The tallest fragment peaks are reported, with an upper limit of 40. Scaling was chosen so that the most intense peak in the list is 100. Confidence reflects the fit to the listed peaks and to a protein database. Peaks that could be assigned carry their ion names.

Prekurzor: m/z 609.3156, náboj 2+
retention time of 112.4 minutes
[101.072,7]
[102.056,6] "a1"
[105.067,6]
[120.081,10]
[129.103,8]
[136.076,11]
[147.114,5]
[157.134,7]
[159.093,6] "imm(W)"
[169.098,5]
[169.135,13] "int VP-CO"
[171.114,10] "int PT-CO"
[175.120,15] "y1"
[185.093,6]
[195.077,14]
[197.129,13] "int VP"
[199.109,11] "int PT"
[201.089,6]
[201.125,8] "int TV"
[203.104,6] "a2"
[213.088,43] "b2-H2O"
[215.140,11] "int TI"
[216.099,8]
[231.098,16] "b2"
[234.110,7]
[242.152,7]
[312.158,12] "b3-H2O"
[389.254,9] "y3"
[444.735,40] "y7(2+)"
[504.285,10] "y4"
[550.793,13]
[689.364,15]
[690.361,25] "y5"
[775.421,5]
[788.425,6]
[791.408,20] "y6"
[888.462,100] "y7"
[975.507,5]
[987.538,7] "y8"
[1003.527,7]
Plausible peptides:
1. ETVPTWDTIR [firm, 99%]
Chemical formula: C54H84N14O18; Theoretical neutral mass: 1216.6088 Da; Backbone bonds with an ion: 7 of 9; Protein's organism: Homo sapiens; Order taken from the database: E1-T2, T8-I9

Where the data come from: organism=Homo sapiens. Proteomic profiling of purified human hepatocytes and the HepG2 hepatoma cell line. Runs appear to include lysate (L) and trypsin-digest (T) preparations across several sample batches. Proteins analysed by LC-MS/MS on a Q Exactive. Sample details: method: Q Exactive, LC-MS/MS. Digestion: trypsin. The spectra were recorded with HCD fragmentation.